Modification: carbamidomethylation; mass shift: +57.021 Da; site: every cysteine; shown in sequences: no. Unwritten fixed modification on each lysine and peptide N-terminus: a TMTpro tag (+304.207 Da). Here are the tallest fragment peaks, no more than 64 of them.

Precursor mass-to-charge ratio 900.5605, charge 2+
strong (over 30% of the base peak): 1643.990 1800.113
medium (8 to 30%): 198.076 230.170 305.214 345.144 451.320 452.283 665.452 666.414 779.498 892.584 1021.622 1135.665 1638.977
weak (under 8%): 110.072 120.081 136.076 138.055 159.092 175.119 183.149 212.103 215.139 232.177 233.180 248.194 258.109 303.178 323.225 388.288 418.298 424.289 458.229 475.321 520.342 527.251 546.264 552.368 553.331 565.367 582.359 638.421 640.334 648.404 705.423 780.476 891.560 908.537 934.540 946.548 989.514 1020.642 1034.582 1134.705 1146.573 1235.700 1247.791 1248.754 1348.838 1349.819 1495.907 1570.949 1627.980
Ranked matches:
1) FTILLQDLTK - firm
Precursor error: +0.6 ppm
Intensity explained: 62%
Backbone bonds with an ion: 9 of 9
From protein: Nesprin-2 isoform X1 (LOC103050077, A0A9F5II58)
Taxon: Python bivittatus
Precursor neutral mass: 1799.106 Da
Fragment ions:
mz,ion
120.081,imm. F
305.214,tag ion
424.289,a1
451.320,y1
452.283,b1
552.368,y2
553.331,b2
638.421,a3
648.404,b3-H2O
665.452,y3
666.414,b3
779.498,b4
780.476,y4
891.560,prec-H2O^2
892.584,b5
908.537,y5
1020.642,b6
1021.622,y6
1134.705,y7
1135.665,b7
1247.791,y8
1248.754,b8
1348.838,y9
1800.113,prec

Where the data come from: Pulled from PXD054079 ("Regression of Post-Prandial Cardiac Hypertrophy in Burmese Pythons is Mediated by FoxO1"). This one is from Python bivittatus. Sample details: material: heart ventricle tissue; mixed: pooled feeding timepoints (TMT multiplex). Protease used: trypsin. Spectrometer: Q Exactive HF-X. Fragment peaks have been charge-reduced to 1+ wherever their charge could be determined.